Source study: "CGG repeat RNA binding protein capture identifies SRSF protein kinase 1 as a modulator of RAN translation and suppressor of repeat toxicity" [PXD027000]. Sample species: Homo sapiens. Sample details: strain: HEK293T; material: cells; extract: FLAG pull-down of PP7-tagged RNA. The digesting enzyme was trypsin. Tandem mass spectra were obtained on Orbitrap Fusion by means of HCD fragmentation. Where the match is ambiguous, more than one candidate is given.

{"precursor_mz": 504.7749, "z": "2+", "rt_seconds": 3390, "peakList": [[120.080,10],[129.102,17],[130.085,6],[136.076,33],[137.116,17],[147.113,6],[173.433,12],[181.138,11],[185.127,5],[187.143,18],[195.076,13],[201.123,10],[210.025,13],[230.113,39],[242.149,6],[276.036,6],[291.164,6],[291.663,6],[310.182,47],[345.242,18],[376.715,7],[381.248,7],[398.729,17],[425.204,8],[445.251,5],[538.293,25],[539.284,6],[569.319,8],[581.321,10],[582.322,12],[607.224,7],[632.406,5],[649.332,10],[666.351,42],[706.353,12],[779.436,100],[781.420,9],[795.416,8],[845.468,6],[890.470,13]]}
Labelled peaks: 181.138 = y1 +R[Label:13C(6)]; 310.182 = y2 +E; 425.204 = y3 +D; 538.293 = y4 +L; 666.351 = y5 +Q; 779.436 = y6 +L; 230.113 = b2 +TQ; 890.470 = y7-NH3; 242.149 = int. QL
Peptide: TQLQLDER[Label:13C(6)]
Probability correct: 0.99
Modified residues: a heavy SILAC label on R8
Molecular formula: C35[13C]6H71N13O16
Precursor error: +0.9 ppm
Bond coverage: 6 of 7
Organism: Homo sapiens
Precursor neutral mass: 1007.535 Da
Residues whose order the peaks leave open: T1-Q2